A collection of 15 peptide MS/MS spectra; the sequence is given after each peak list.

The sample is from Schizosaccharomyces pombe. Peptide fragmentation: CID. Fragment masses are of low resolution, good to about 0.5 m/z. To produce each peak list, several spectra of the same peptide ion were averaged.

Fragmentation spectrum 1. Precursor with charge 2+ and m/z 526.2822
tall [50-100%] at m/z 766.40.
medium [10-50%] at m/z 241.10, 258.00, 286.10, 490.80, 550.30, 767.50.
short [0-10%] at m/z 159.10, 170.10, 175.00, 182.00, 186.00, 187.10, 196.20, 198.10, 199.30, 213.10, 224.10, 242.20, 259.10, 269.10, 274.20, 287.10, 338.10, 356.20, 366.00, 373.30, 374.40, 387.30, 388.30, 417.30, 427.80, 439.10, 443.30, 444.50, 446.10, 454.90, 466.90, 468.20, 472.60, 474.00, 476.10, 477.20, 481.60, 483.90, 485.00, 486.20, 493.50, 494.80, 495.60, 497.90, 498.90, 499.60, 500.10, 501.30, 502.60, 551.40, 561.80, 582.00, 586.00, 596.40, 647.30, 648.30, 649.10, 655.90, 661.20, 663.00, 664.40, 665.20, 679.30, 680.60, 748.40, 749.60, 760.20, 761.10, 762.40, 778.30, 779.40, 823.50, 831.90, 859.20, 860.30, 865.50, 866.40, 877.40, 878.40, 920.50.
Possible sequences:
- WVSEYLVR	almost certain
Formula: C50H74N12O13
Calculated monoisotopic mass: 1050.5498 Da
Peak assignments:
| m/z | ion |
|---|---|
| 175.00 | y1+ |
| 258.00 | a2+ |
| 269.10 | b2-NH3+ |
| 274.20 | y2+ |
| 286.10 | b2+ |
| 387.30 | y3+ |
| 388.30 | y3+ iso1 |
| 550.30 | y4+ |
| 551.40 | y4+ iso1 |
| 647.30 | b5-H2O+ |
| 679.30 | y5+ |
| 748.40 | y6-H2O+ |
| 749.60 | y6-H2O+ iso1 |
| 766.40 | y6+ |
| 767.50 | y6+ iso1 |
| 778.30 | b6+ |
| 779.40 | b6+ iso1 |
| 865.50 | y7+ |
| 866.40 | y7+ iso1 |

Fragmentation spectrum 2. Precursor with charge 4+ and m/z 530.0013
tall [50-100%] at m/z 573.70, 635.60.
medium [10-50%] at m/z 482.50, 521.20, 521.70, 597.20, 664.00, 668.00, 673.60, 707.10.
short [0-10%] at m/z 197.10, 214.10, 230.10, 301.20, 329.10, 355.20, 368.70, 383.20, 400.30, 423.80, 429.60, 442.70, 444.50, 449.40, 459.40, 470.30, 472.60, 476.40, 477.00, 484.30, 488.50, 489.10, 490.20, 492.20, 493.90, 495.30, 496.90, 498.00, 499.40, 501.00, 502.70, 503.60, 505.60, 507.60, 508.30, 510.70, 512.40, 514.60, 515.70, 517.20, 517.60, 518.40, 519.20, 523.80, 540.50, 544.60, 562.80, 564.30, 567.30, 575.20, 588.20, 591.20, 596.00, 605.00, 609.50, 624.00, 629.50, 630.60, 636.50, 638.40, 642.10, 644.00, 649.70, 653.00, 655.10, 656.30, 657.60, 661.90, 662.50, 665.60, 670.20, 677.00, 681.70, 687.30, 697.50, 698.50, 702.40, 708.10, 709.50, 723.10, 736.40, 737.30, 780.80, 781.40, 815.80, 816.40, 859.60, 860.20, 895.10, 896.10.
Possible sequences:
- VNDASADVHEPFVYNHFR	almost certain
Formula: C95H133N27O29
Calculated monoisotopic mass: 2115.9763 Da
Peak assignments:
| m/z | ion |
|---|---|
| 482.50 | y11+++ |
| 544.60 | y13+++ |
| 573.70 | y4+ or y14+++ |
| 597.20 | y15+++ |
| 635.60 | y16+++ |
| 673.60 | b7+ or y10++ |
| 780.80 | y12++ |

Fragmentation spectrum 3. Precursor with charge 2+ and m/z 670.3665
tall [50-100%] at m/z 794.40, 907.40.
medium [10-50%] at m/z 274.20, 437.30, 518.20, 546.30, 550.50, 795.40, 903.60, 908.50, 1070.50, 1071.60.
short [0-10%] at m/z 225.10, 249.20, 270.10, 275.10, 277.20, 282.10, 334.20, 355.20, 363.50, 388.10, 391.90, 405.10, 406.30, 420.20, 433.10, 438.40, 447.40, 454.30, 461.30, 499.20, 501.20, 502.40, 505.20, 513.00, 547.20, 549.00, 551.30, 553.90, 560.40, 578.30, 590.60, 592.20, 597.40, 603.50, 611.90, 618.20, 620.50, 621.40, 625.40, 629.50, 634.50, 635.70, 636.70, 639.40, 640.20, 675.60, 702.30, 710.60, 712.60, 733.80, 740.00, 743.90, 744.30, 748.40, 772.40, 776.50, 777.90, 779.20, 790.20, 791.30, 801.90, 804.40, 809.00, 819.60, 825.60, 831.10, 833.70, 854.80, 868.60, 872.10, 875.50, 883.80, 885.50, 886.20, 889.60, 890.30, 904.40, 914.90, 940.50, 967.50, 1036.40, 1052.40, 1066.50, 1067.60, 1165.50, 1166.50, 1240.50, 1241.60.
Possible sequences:
- VGIYLEDLYVR	almost certain
Formula: C63H98N14O18
Calculated monoisotopic mass: 1338.7184 Da
Peak assignments:
| m/z | ion |
|---|---|
| 270.10 | b3+ |
| 274.20 | y2+ |
| 405.10 | a4+ |
| 420.20 | y3-NH3+ |
| 433.10 | b4+ |
| 437.30 | y3+ |
| 438.40 | y3+ iso1 |
| 518.20 | a5+ |
| 546.30 | b5+ |
| 547.20 | b5+ iso1 |
| 550.50 | y4+ |
| 772.40 | b7-H2O+ |
| 794.40 | y6+ |
| 795.40 | y6+ iso1 |
| 885.50 | b8-H2O+ |
| 903.60 | b8+ |
| 904.40 | b8+ iso1 |
| 907.40 | y7+ |
| 908.50 | y7+ iso1 |
| 1066.50 | b9+ |
| 1067.60 | b9+ iso1 |
| 1070.50 | y8+ |
| 1071.60 | y8+ iso1 |

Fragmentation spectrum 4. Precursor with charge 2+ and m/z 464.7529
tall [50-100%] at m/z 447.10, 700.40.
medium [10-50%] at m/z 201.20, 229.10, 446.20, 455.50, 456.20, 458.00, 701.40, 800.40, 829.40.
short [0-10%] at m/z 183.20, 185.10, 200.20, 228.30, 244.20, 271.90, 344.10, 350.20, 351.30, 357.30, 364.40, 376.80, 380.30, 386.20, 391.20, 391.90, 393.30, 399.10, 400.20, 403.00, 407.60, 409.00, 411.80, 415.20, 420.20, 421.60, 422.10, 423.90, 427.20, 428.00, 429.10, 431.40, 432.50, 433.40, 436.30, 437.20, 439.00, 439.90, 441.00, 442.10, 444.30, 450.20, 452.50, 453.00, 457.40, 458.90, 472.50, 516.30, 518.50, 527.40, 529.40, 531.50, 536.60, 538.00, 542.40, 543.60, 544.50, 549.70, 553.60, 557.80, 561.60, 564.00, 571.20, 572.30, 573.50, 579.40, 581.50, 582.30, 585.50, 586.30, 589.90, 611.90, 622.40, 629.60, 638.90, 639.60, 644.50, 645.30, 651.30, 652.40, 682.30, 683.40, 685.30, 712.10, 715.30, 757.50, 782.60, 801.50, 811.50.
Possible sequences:
- VEDLDLPK	almost certain
Formula: C41H69N9O15
Calculated monoisotopic mass: 927.4913 Da
Peak assignments:
| m/z | ion |
|---|---|
| 201.20 | a2+ |
| 229.10 | b2+ |
| 244.20 | y2+ |
| 344.10 | b3+ |
| 357.30 | y3+ |
| 455.50 | p-H2O++ |
| 572.30 | b5+ |
| 685.30 | b6+ |
| 700.40 | y6+ |
| 701.40 | y6+ iso1 |
| 829.40 | y7+ |

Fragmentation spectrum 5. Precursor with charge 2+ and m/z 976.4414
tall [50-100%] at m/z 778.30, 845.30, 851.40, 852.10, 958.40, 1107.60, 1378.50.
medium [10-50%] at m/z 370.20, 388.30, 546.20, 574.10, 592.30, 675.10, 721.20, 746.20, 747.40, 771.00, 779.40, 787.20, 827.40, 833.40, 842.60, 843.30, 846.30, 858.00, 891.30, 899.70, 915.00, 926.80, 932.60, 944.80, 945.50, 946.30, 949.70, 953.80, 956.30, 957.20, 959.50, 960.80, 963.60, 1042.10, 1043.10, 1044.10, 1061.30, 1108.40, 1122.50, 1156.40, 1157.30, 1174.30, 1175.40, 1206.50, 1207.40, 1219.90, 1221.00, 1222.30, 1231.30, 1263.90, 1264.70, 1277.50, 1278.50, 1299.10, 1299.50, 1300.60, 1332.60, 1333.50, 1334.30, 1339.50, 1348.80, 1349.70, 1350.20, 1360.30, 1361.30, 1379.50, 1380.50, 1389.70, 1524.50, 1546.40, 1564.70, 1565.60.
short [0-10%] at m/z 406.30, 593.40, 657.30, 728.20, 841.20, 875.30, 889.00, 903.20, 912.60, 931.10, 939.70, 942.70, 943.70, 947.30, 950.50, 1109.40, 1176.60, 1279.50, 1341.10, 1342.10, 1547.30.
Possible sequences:
- YSHWTAVESLGEWC[Carbamidomethyl]AR	almost certain
Formula: C87H122N24O26S
Calculated monoisotopic mass: 1950.8683 Da
Peak assignments:
| m/z | ion |
|---|---|
| 370.20 | b3-H2O+ |
| 406.30 | y3+ |
| 546.20 | a4+ |
| 574.10 | b4+ |
| 592.30 | y4+ |
| 593.40 | y4+ iso1 |
| 657.30 | b5-H2O+ |
| 675.10 | b5+ |
| 721.20 | y5+ |
| 728.20 | b6-H2O+ |
| 746.20 | b6+ |
| 778.30 | y6+ |
| 779.40 | y6+ iso1 |
| 827.40 | b7-H2O+ |
| 845.30 | b7+ |
| 846.30 | b7+ iso1 |
| 851.40 | y14++ |
| 891.30 | y7+ |
| 956.30 | b8-H2O+ |
| 1061.30 | b9+ |
| 1107.60 | y9+ |
| 1108.40 | y9+ iso1 |
| 1156.40 | b10-H2O+ |
| 1157.30 | b10-H2O+ iso1 |
| 1174.30 | b10+ |
| 1175.40 | b10+ iso1 |
| 1206.50 | y10+ |
| 1207.40 | y10+ iso1 |
| 1231.30 | b11+ |
| 1277.50 | y11+ |
| 1278.50 | y11+ iso1 |
| 1378.50 | y12+ |
| 1379.50 | y12+ iso1 |
| 1564.70 | y13+ |
| 1565.60 | y13+ iso1 |

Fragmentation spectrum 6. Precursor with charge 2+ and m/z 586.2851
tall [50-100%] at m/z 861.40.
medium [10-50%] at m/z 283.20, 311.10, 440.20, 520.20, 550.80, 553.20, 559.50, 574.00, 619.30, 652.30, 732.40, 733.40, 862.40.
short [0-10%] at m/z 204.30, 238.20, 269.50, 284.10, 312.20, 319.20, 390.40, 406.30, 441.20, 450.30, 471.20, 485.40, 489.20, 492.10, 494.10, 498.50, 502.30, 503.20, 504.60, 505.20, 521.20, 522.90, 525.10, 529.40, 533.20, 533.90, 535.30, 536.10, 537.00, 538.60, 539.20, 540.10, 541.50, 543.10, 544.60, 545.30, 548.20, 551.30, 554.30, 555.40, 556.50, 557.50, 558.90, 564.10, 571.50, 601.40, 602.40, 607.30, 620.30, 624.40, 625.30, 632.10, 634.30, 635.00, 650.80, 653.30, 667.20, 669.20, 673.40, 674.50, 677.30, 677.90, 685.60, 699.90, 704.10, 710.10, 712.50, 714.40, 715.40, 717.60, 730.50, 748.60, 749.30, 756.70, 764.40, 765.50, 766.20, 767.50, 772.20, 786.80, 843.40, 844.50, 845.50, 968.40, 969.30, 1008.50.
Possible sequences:
- YFELVNSDGK	almost certain
Formula: C53H78N12O18
Calculated monoisotopic mass: 1170.5557 Da
Peak assignments:
| m/z | ion |
|---|---|
| 283.20 | a2+ |
| 311.10 | b2+ |
| 319.20 | y3+ |
| 406.30 | y4+ |
| 440.20 | b3+ |
| 441.20 | b3+ iso1 |
| 520.20 | y5+ |
| 521.20 | y5+ iso1 |
| 535.30 | b4-H2O+ |
| 553.20 | b4+ |
| 554.30 | b4+ iso1 |
| 619.30 | y6+ |
| 620.30 | y6+ iso1 |
| 634.30 | b5-H2O+ |
| 652.30 | b5+ |
| 653.30 | b5+ iso1 |
| 732.40 | y7+ |
| 733.40 | y7+ iso1 |
| 749.30 | b6-NH3+ |
| 843.40 | y8-H2O+ |
| 844.50 | y8-H2O+ iso1 |
| 861.40 | y8+ |
| 862.40 | y8+ iso1 |
| 968.40 | b8+ |
| 969.30 | b8+ iso1 |

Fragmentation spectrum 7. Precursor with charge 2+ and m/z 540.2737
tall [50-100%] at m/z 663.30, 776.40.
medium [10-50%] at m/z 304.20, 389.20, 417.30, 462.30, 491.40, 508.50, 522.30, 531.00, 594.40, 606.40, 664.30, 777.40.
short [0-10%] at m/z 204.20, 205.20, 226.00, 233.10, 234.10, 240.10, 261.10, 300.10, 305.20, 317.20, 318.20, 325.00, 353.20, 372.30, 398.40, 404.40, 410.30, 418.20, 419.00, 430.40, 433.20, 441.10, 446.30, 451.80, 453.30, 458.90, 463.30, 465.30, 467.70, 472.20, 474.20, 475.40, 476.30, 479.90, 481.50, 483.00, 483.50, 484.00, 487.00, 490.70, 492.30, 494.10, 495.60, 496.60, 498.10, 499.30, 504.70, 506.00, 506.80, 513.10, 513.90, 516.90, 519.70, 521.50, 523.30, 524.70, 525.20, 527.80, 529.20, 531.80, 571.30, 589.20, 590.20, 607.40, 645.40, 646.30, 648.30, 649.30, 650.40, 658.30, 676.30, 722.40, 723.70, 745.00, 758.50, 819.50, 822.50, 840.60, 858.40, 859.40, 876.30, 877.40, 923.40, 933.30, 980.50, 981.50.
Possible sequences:
- VGM[Oxidation]IGDSSIGK	almost certain
Formula: C44H78N12O17S
Calculated monoisotopic mass: 1078.5329 Da
Peak assignments:
| m/z | ion |
|---|---|
| 204.20 | y2+ |
| 304.20 | b3+ |
| 317.20 | y3+ |
| 389.20 | a4+ or y8++ |
| 404.40 | y4+ |
| 417.30 | b4+ |
| 418.20 | b4+ iso1 |
| 462.30 | y9++ |
| 490.70 | y10++ |
| 491.40 | y5+ |
| 492.30 | y5+ iso1 |
| 571.30 | b6-H2O+ |
| 606.40 | y6+ |
| 607.40 | y6+ iso1 |
| 645.40 | y7-H2O+ |
| 663.30 | y7+ |
| 664.30 | y7+ iso1 |
| 776.40 | y8+ |
| 777.40 | y8+ iso1 |
| 858.40 | b9-H2O+ |
| 859.40 | b9-H2O+ iso1 |
| 923.40 | y9+ |
| 980.50 | y10+ |
| 981.50 | y10+ iso1 |

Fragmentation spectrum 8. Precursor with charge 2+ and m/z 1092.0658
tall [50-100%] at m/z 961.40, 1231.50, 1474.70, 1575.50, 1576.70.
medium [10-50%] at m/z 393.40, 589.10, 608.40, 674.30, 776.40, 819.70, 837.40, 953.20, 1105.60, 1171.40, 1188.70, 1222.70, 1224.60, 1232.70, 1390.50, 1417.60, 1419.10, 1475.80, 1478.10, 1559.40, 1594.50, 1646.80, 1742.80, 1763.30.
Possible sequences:
- VPNLLATGADNGVWSVWDLR	highly likely
Formula: C99H151N27O29
Calculated monoisotopic mass: 2182.1171 Da
Peak assignments:
| m/z | ion |
|---|---|
| 589.10 | y4+ |
| 608.40 | b6+ |
| 674.30 | y11++ |
| 837.40 | b9+ |
| 961.40 | y7+ |
| 1105.60 | b12-H2O+ |
| 1222.70 | b13+ |
| 1231.50 | y10+ |
| 1232.70 | y10+ iso1 |
| 1390.50 | b14-H2O+ |
| 1417.60 | y12+ |
| 1474.70 | y13+ |
| 1475.80 | y13+ iso1 |
| 1575.50 | y14+ |
| 1576.70 | y14+ iso1 |
| 1594.50 | b16+ |
| 1646.80 | y15+ |
| 1742.80 | y16-NH3+ |

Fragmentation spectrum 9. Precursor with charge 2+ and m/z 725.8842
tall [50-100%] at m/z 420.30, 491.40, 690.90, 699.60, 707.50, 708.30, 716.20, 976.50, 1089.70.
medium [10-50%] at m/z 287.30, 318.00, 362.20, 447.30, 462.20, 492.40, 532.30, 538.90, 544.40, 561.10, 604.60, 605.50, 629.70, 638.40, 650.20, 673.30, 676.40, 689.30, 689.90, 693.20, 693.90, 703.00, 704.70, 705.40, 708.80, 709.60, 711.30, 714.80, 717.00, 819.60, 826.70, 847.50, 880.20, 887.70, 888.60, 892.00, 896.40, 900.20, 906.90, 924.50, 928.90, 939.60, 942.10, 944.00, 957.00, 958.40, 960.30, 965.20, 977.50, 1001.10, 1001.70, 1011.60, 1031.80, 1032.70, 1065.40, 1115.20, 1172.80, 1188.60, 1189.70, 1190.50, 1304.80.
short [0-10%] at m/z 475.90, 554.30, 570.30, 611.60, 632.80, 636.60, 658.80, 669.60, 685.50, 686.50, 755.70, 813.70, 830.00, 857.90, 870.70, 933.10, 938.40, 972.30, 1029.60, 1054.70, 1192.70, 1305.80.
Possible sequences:
- VYVLGDEALAC[Carbamidomethyl]LK	almost certain
Formula: C65H107N15O20S
Calculated monoisotopic mass: 1449.7538 Da
Peak assignments:
| m/z | ion |
|---|---|
| 362.20 | b3+ |
| 420.30 | y3+ |
| 447.30 | a4+ |
| 491.40 | y4+ |
| 492.40 | y4+ iso1 |
| 532.30 | b5+ |
| 604.60 | y5+ |
| 847.50 | b8+ |
| 976.50 | y9+ |
| 977.50 | y9+ iso1 |
| 1031.80 | b10+ |
| 1032.70 | b10+ iso1 |
| 1089.70 | y10+ |
| 1188.60 | y11+ |
| 1189.70 | y11+ iso1 |
| 1304.80 | b12+ |
| 1305.80 | b12+ iso1 |

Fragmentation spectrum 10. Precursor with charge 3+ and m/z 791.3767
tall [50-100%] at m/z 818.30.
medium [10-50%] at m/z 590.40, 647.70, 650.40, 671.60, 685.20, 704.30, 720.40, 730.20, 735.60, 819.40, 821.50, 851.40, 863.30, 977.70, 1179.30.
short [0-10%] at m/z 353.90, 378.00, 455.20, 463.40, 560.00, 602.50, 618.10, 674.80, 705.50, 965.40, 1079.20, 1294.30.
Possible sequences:
- VDLPVFFFIDPEFADDPNM[Oxidation]K	highly likely
Formula: C112H158N22O33S
Calculated monoisotopic mass: 2371.1082 Da
Peak assignments:
| m/z | ion |
|---|---|
| 590.40 | y10++ |
| 647.70 | y11++ |
| 704.30 | y12++ |
| 818.30 | b7+ |
| 851.40 | y14++ |
| 965.40 | b8+ |
| 1079.20 | y18++ |
| 1179.30 | y10+ |
| 1294.30 | y11+ |

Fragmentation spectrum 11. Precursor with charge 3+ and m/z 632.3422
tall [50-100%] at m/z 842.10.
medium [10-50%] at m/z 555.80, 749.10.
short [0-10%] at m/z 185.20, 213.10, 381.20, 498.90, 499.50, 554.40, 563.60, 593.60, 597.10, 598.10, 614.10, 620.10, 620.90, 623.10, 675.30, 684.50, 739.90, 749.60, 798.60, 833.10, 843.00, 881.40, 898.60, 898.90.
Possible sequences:
- VLSVEEIEAHLQSIAEK	almost certain
Formula: C83H139N21O29
Calculated monoisotopic mass: 1894.0048 Da
Peak assignments:
| m/z | ion |
|---|---|
| 213.10 | b2+ |
| 498.90 | y9++ |
| 555.80 | y15-H2O+++ |
| 563.60 | y10++ |
| 620.10 | y11++ |
| 684.50 | y12++ |
| 739.90 | y13-H2O++ |
| 749.10 | y13++ |
| 798.60 | y14++ |
| 833.10 | y15-H2O++ |
| 842.10 | y15++ |
| 898.60 | y16++ |

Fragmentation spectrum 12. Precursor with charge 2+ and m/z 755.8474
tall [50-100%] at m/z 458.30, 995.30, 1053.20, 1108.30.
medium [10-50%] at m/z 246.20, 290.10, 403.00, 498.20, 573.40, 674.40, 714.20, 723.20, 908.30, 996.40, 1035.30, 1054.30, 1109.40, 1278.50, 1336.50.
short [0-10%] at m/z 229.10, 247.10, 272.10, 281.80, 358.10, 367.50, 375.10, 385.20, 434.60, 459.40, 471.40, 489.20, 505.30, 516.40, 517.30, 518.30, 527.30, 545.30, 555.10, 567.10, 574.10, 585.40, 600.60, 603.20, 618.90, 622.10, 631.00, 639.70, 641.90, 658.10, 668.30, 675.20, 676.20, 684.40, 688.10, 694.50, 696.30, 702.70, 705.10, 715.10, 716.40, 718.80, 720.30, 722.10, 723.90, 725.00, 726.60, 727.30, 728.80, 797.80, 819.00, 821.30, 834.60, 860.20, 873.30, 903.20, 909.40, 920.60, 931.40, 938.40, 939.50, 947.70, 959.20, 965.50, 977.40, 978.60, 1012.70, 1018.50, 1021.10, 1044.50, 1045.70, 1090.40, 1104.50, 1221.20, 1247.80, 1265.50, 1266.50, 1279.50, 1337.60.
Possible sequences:
- TMGIISM[Oxidation]STDPDAR	almost certain
Formula: C60H103N17O24S2
Calculated monoisotopic mass: 1509.6803 Da
Peak assignments:
| m/z | ion |
|---|---|
| 229.10 | y2-NH3+ |
| 246.20 | y2+ |
| 272.10 | b3-H2O+ |
| 290.10 | b3+ |
| 375.10 | a4+ |
| 385.20 | b4-H2O+ |
| 403.00 | b4+ |
| 458.30 | y4+ |
| 459.40 | y4+ iso1 |
| 498.20 | b5-H2O+ or y9++ |
| 516.40 | b5+ |
| 573.40 | y5+ |
| 603.20 | b6+ |
| 674.40 | y6+ |
| 908.30 | y8+ |
| 909.40 | y8+ iso1 |
| 938.40 | b9+ |
| 939.50 | b9+ iso1 |
| 977.40 | y9-H2O+ |
| 978.60 | y9-H2O+ iso1 |
| 995.30 | y9+ |
| 996.40 | y9+ iso1 |
| 1035.30 | b10-H2O+ |
| 1053.20 | b10+ |
| 1054.30 | b10+ iso1 |
| 1090.40 | y10-H2O+ |
| 1108.30 | y10+ |
| 1109.40 | y10+ iso1 |
| 1265.50 | b12+ |
| 1266.50 | b12+ iso1 |
| 1278.50 | y12+ |
| 1279.50 | y12+ iso1 |
| 1336.50 | b13+ |
| 1337.60 | b13+ iso1 |

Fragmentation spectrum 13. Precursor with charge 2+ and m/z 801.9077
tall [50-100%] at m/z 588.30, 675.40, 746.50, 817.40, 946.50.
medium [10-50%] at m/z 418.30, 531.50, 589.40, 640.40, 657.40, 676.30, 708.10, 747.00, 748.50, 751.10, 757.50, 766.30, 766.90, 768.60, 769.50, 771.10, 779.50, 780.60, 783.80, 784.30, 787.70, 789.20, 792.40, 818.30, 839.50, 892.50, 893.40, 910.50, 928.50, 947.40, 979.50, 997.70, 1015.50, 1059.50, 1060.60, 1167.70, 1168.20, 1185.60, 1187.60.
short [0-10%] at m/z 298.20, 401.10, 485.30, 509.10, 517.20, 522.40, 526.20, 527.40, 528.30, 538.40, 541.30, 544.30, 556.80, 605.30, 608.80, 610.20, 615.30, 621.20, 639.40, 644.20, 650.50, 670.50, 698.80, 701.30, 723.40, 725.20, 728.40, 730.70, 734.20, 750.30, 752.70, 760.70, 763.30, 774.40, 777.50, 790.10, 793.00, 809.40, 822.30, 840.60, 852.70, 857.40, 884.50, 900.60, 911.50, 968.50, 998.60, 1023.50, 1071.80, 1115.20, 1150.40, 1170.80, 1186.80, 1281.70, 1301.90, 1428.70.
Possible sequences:
- TSLNQLEAASGINER	almost certain
Formula: C65H111N21O26
Calculated monoisotopic mass: 1601.8009 Da
Peak assignments:
| m/z | ion |
|---|---|
| 418.30 | y3+ |
| 526.20 | b5-H2O+ |
| 544.30 | b5+ |
| 588.30 | y5+ |
| 589.40 | y5+ iso1 |
| 639.40 | b6-H2O+ |
| 640.40 | b6-NH3+ |
| 657.40 | b6+ |
| 675.40 | y6+ |
| 676.30 | y6+ iso1 |
| 708.10 | y13++ |
| 728.40 | y7-H2O+ |
| 746.50 | y7+ |
| 793.00 | p-H2O++ |
| 817.40 | y8+ |
| 818.30 | y8+ iso1 |
| 839.50 | b8-H2O+ |
| 840.60 | b8-H2O+ iso1 |
| 857.40 | b8+ |
| 900.60 | a9+ |
| 910.50 | b9-H2O+ |
| 928.50 | b9+ |
| 946.50 | y9+ |
| 947.40 | y9+ iso1 |
| 1015.50 | b10+ |
| 1059.50 | y10+ |
| 1060.60 | y10+ iso1 |
| 1167.70 | b12-H2O+ |
| 1185.60 | b12+ |
| 1187.60 | y11+ |
| 1281.70 | b13-H2O+ |
| 1428.70 | b14+ |

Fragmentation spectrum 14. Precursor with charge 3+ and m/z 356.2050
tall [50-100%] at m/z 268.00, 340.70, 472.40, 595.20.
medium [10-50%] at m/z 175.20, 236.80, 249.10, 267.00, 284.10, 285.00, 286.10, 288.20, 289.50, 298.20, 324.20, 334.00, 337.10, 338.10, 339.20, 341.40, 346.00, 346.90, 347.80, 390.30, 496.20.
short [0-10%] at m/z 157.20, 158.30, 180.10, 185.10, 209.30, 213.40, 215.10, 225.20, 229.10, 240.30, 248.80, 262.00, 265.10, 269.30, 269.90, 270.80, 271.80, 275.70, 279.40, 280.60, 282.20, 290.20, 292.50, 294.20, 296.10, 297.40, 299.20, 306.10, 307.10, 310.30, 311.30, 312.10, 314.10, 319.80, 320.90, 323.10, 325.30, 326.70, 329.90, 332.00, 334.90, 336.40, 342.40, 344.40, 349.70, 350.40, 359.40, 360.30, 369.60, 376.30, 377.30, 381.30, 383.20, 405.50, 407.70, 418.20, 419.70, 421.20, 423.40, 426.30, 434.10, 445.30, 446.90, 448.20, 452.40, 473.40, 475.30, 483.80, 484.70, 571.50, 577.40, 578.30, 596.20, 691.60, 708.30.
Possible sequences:
- THEQVIALR	almost certain
Formula: C46H79N15O14
Calculated monoisotopic mass: 1065.5931 Da
Peak assignments:
| m/z | ion |
|---|---|
| 175.20 | y1+ |
| 236.80 | y4++ |
| 249.10 | b4++ |
| 286.10 | y5++ |
| 288.20 | y2+ |
| 298.20 | b5++ |
| 390.30 | b7++ |
| 472.40 | y4+ |
| 473.40 | y4+ iso1 |
| 496.20 | b4+ |
| 595.20 | b5+ |
| 596.20 | b5+ iso1 |
| 708.30 | b6+ |

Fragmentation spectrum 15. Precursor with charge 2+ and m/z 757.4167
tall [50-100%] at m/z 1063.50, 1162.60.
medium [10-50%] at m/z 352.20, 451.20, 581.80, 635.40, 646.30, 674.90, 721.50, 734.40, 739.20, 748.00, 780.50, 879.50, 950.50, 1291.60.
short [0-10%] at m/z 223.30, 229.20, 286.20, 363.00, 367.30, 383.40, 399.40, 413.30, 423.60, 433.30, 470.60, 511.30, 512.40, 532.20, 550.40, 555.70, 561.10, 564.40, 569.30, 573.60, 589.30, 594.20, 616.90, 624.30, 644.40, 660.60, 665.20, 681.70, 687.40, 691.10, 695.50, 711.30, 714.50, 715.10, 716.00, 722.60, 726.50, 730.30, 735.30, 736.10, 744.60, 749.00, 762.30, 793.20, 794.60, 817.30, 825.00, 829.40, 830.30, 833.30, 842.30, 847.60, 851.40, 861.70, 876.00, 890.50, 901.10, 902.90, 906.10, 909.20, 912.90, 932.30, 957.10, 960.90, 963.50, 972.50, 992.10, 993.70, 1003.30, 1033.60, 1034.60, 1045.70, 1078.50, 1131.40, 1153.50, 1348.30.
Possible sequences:
- VPDAGALGVVAIVEGF	almost certain
Formula: C70H112N16O21
Calculated monoisotopic mass: 1512.8188 Da
Peak assignments:
| m/z | ion |
|---|---|
| 352.20 | y3+ |
| 433.30 | y4-H2O+ |
| 451.20 | y4+ |
| 511.30 | b6+ |
| 564.40 | y5+ |
| 624.30 | b7+ |
| 635.40 | y6+ |
| 734.40 | y7+ |
| 735.30 | y7+ iso1 |
| 748.00 | p-H2O++ |
| 762.30 | b9-H2O+ |
| 780.50 | b9+ |
| 879.50 | b10+ |
| 890.50 | y9+ |
| 950.50 | b11+ |
| 1063.50 | b12+ |
| 1162.60 | b13+ |
| 1291.60 | b14+ |